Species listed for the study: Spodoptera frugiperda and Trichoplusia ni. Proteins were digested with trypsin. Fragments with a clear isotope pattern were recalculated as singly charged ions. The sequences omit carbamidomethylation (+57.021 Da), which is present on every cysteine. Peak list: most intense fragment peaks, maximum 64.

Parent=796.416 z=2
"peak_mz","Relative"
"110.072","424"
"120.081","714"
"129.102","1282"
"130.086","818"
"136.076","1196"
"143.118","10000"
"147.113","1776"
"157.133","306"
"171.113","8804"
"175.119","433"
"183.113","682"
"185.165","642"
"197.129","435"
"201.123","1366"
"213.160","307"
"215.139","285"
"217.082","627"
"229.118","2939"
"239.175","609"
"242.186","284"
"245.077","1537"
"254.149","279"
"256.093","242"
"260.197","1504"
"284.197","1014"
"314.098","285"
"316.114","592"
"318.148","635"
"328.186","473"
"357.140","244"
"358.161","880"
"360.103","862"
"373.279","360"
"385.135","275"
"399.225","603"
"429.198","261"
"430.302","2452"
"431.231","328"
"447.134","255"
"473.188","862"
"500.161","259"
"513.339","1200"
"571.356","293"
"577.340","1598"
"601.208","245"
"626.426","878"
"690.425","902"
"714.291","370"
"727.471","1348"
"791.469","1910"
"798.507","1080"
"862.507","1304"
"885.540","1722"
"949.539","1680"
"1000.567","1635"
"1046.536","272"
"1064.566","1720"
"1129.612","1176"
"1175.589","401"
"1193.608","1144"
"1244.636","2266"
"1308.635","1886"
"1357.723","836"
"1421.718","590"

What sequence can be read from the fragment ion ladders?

Neutral mass 1590.817 Da (precursor m/z 796.416, 2+).

y series, C-terminal end first, starting from the mass of water plus a proton (19.018):
y1 147.113: +128.095 = K
y2 260.197: +113.084 = L/I
y3 373.279: +113.082 = L/I
y4 430.302: +57.023 = G
y5 577.340: +147.038 = M(+15.99)
y6 690.425: +113.085 = L/I
y7 791.469: +101.044 = T
y8 862.507: +71.038 = A
y9 949.539: +87.032 = S
y10 1064.566: +115.027 = D
y11 1193.608: +129.042 = E
y12 1308.635: +115.027 = D
y13 1421.718: +113.083 = L/I
Intact peptide (MH+) less the final y ion: 170.11 = a gap, perhaps A + V, or G + L/I

Start at 1.007 (a proton) and follow the b series from the N-terminus:
b2 171.113: +170.106 = a gap, perhaps A + V, or G + L/I
b3 284.197: +113.084 = L/I
b4 399.225: +115.028 = D

Putting the steps together: (170.106 Da)LDEDSATLM[Oxidation]GLLK. This is not a full sequence. Read L as L or I.

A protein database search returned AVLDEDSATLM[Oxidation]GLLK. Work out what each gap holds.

AV accounts for the 170.106 gap (calc. 170.106).
Calculated mass 1590.817 Da; observed 1590.817 Da.

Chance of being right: 0.99
Labelled peaks:
y1-H2O	129.102
y1-NH3	130.086
a2	143.118
y1	147.113
b2	171.113
internal VL-CO	185.165
internal TL-H2O	197.129
internal LD-CO	201.123
internal VL	213.160
internal TL	215.139
internal DE-CO	217.082
internal LD	229.118
y2-H2O	242.186
internal DE	245.077
y2	260.197
b3	284.197
internal LM[Oxidation]G	318.148
internal VLD	328.186
internal LDE	358.161
internal DED	360.103
y3	373.279
b4	399.225
y4	430.302
internal LM[Oxidation]GL	431.231
internal DEDS	447.134
internal LDED	473.188
y5-CH4SO	513.339
y5	577.340
y6-CH4SO	626.426
y6	690.425
y7-CH4SO	727.471
y7	791.469
y8-CH4SO	798.507
y8	862.507
y9-CH4SO	885.540
y9	949.539
y10-CH4SO	1000.567
y10	1064.566
y11-CH4SO	1129.612
y11-H2O	1175.589
y11	1193.608
y12-CH4SO	1244.636
y12	1308.635
y13-CH4SO	1357.723
y13	1421.718